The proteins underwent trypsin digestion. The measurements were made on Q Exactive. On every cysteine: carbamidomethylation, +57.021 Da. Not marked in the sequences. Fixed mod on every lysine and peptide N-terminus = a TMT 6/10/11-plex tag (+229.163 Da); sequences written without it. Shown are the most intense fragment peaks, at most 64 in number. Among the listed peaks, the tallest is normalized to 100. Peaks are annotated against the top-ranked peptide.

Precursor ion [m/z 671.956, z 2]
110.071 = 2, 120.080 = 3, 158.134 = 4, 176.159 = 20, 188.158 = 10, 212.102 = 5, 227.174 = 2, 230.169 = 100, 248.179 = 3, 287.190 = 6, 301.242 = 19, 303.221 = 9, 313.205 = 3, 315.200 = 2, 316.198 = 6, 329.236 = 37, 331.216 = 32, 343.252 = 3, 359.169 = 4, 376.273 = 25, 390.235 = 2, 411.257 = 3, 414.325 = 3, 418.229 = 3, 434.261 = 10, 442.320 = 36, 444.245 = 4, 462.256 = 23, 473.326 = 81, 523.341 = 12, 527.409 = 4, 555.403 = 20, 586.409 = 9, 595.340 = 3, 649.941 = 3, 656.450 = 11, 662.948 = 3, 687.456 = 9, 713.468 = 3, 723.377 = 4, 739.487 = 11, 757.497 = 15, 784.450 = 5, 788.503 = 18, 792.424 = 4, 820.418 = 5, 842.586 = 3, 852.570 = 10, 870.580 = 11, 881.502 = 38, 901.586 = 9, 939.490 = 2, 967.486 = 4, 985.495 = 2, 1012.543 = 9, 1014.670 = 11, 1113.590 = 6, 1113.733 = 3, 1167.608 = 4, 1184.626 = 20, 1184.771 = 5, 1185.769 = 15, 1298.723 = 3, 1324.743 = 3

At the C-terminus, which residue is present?
Residue: lysine (K).

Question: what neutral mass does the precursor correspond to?
The neutral mass is 1341.897 Da, from (m/z − 1.00728) × 2.

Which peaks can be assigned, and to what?
230.169 (cleaved tag), 473.326 (y2+), 329.236 (b1+), 442.320 (b2+), 376.273 (y1+), 555.403 (b3+), 301.242 (a1+), 788.503 (y5+), 757.497 (b5+), 1014.670 (y7+), 656.450 (b4+), 870.580 (b6+), 739.487 (b5-H2O+), 852.570 (b6-H2O+), 901.586 (y6+), 586.409 (y3+), 687.456 (y4+), 527.409 (a3+), 842.586 (a6+), 662.948 (precursor-H2O++), 414.325 (a2+), 227.174 (internal LI)

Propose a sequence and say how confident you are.
1. VLITTLPK (99%)

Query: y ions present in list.
y1, y2, y3, y4, y5, y6 and y7.

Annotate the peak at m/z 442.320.
The signal at m/z 442.320 is annotated b2+: the first 2 residues (VL), charge 1+.

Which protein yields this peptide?
DZF domain-containing protein (NEMVEDRAFT_v1g123730, A7SMG3), residues 118 to 125.